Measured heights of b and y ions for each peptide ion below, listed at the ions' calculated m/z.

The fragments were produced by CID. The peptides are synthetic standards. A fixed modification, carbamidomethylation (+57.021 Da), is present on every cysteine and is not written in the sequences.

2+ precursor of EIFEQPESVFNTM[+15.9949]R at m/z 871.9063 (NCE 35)
- 243.134[4] = b2
- 322.154[89] = y2
- 390.202[197] = b3
- 423.202[255] = y3
- 500.232[49] = y8++
- 519.245[497] = b4
- 537.245[822] = y4
- 548.758[182] = y9++
- 612.788[154] = y10++
- 647.304[1545] = b5
- 677.309[168] = y11++
- 684.313[2483] = y5
- 744.356[73] = b6
- 750.843[1603] = y12++
- 783.382[567] = y6
- 807.385[264] = y13++
- 870.414[2] = y7
- 873.399[3] = b7
- 960.431[167] = b8
- 999.456[214] = y8
- 1059.499[696] = b9
- 1096.509[10000] = y9
- 1206.568[429] = b10
- 1224.568[1158] = y10
- 1320.611[149] = b11
- 1353.610[360] = y11
- 1421.658[53] = b12
- 1500.679[93] = y12
- 1568.694[51] = b13

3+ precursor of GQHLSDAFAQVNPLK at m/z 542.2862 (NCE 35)
- 179.128[2] = y3++
- 186.087[140] = b2
- 236.150[6] = y4++
- 260.197[223] = y2
- 285.684[137] = y5++
- 319.648[46] = b6++
- 323.146[53] = b3
- 349.713[1655] = y6++
- 355.167[503] = b7++
- 357.250[3186] = y3
- 385.232[5781] = y7++
- 428.701[5811] = b8++
- 436.230[190] = b4
- 458.766[1942] = y8++
- 464.220[7578] = b9++
- 471.293[7993] = y4
- 494.285[280] = y9++
- 523.262[403] = b5
- 528.249[6250] = b10++
- 551.798[32] = y10++
- 570.361[9497] = y5
- 577.783[5859] = b11++
- 595.314[133] = y11++
- 634.805[2642] = b12++
- 638.289[457] = b6
- 683.331[834] = b13++
- 698.420[10000] = y6
- 709.326[2566] = b7
- 720.386[257] = y13++
- 739.873[6953] = b14++
- 769.457[4521] = y7
- 784.415[5] = y14++
- 856.395[4084] = b8
- 916.525[306] = y8
- 927.432[1327] = b9
- 987.562[24] = y9
- 1055.490[226] = b10
- 1102.589[2] = y10
- 1154.559[17] = b11
- 1268.602[4] = b12

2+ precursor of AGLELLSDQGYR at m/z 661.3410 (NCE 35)
- 242.150[276] = b3
- 338.182[662] = y2
- 363.164[6] = y6++
- 371.193[796] = b4
- 395.204[1418] = y3
- 419.706[55] = y7++
- 476.248[109] = y8++
- 484.277[2180] = b5
- 523.262[1423] = y4
- 540.770[297] = y9++
- 597.312[4966] = y10++
- 597.361[4966] = b6
- 625.822[84] = y11++
- 638.289[2812] = y5
- 684.393[791] = b7
- 725.321[10000] = y6
- 799.420[839] = b8
- 838.405[5825] = y7
- 927.478[893] = b9
- 951.489[2496] = y8
- 984.500[464] = b10
- 1080.532[679] = y9
- 1147.563[619] = b11
- 1193.616[7] = y10
- 1250.638[4] = y11